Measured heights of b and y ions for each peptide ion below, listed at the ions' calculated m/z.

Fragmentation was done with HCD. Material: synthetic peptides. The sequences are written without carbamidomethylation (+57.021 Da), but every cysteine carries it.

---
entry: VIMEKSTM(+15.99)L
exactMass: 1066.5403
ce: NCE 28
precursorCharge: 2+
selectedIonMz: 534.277
ions:
- [132.102, 2, "y1"]
- [213.160, 35, "b2"]
- [279.137, 3, "y2"]
- [344.200, 2, "b3"]
- [380.185, 1, "y3"]
- [428.201, 6, "y7^2+"]
- [467.217, 2, "y4"]
- [468.730, 1, "b8^2+"]
- [484.743, 3, "y8^2+"]
- [595.312, 9, "y5"]
- [724.355, 17, "y6"]
- [855.395, 100, "y7"]
- [936.453, 2, "b8"]
- [968.479, 8, "y8"]

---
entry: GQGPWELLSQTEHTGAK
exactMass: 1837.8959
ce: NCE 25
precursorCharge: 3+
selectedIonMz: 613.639
ions:
- [147.113, 2, "y1"]
- [186.087, 27, "b2"]
- [243.109, 6, "b3"]
- [275.171, 1, "y3"]
- [376.219, 1, "y4"]
- [479.733, 5, "y9^2+"]
- [513.278, 1, "y5"]
- [536.275, 5, "y10^2+"]
- [592.817, 8, "y11^2+"]
- [642.321, 2, "y6"]
- [657.338, 6, "y12^2+"]
- [743.368, 4, "y7"]
- [750.378, 7, "y13^2+"]
- [798.904, 18, "y14^2+"]
- [827.415, 100, "y15^2+"]
- [871.427, 2, "y8"]
- [958.459, 6, "y9"]
- [1071.543, 3, "y10"]
- [1184.627, 1, "y11"]

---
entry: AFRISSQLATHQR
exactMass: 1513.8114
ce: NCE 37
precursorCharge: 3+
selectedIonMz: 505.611
ions:
- [175.119, 48, "y1"]
- [219.113, 2, "b2"]
- [220.622, 28, "y3^2+"]
- [271.146, 17, "y4^2+"]
- [303.178, 25, "y2"]
- [306.664, 9, "y5^2+"]
- [331.685, 6, "b6^2+"]
- [375.214, 14, "b3"]
- [395.714, 4, "b7^2+"]
- [440.236, 42, "y3"]
- [488.298, 4, "b4"]
- [541.284, 88, "y4"]
- [575.330, 18, "b5"]
- [612.321, 100, "y5"]
- [662.362, 34, "b6"]
- [725.405, 35, "y6"]
- [790.421, 98, "b7"]
- [853.464, 4, "y7"]
- [903.505, 10, "b8"]

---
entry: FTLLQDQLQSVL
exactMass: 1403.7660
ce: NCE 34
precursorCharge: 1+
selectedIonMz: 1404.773
ions:
- [231.170, 2, "y2"]
- [249.123, 51, "b2"]
- [362.207, 100, "b3"]
- [475.292, 63, "b4"]
- [603.350, 32, "b5"]
- [718.377, 46, "b6"]
- [846.436, 27, "b7"]
- [959.520, 17, "b8"]
- [1087.578, 2, "b9"]

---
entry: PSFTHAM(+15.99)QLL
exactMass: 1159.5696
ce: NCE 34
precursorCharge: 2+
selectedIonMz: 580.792
ions:
- [132.102, 24, "y1"]
- [185.092, 36, "b2"]
- [245.186, 21, "y2"]
- [285.637, 11, "b5^2+"]
- [321.156, 27, "b6^2+"]
- [332.160, 6, "b3"]
- [373.245, 3, "y3"]
- [394.673, 82, "b7^2+"]
- [433.208, 7, "b4"]
- [458.703, 100, "b8^2+"]
- [515.245, 5, "b9^2+"]
- [520.280, 2, "y4"]
- [570.267, 18, "b5"]
- [641.304, 23, "b6"]
- [728.376, 4, "y6"]
- [788.340, 32, "b7"]
- [829.424, 1, "y7"]
- [916.398, 31, "b8"]
- [976.492, 3, "y8"]
- [1029.482, 3, "b9"]
- [1063.524, 5, "y9"]

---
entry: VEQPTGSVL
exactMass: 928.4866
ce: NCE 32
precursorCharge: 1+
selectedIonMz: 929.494
ions:
- [229.118, 14, "b2"]
- [231.170, 3, "y2"]
- [357.177, 26, "b3"]
- [476.271, 4, "y5"]
- [573.324, 100, "y6"]
- [612.299, 4, "b6"]
- [699.331, 11, "b7"]
- [701.383, 9, "y7"]
- [798.399, 4, "b8"]

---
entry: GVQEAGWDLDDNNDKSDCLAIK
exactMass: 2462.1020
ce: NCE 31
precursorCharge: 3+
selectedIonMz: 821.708
ions:
- [147.113, 51, "y1"]
- [157.097, 47, "b2"]
- [260.197, 33, "y2"]
- [285.156, 43, "b3"]
- [331.234, 23, "y3"]
- [414.198, 26, "b4"]
- [485.235, 11, "b5"]
- [604.349, 20, "y5"]
- [639.311, 13, "y11^2+"]
- [696.825, 20, "y12^2+"]
- [754.338, 34, "y13^2+"]
- [806.408, 33, "y7"]
- [810.880, 47, "y14^2+"]
- [868.394, 84, "y15^2+"]
- [934.503, 9, "y8"]
- [989.944, 100, "y17^2+"]
- [1025.463, 76, "y18^2+"]
- [1089.984, 23, "y19^2+"]
- [1163.573, 8, "y10"]
- [1277.615, 21, "y11"]
- [1392.642, 13, "y12"]
- [1507.669, 15, "y13"]
- [1735.780, 8, "y15"]